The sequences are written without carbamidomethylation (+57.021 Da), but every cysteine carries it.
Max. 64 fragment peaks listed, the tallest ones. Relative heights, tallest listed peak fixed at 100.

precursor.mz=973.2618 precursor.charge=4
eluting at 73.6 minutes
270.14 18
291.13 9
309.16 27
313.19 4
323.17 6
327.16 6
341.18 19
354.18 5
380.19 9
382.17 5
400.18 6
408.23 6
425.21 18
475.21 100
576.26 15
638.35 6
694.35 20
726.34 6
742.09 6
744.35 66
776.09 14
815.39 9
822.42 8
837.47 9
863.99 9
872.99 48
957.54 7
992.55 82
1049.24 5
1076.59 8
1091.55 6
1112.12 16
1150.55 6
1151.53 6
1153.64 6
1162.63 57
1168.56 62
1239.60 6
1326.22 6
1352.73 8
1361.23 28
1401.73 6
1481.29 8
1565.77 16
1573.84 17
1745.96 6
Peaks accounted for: no assignments
Putative peptide: none found
Observed mass: 3889.018 Da

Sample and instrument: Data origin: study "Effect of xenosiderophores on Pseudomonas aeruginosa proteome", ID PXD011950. The origin of the sample is Pseudomonas aeruginosa PAO1. Proteolytic enzyme: trypsin. Instrument: Q Exactive.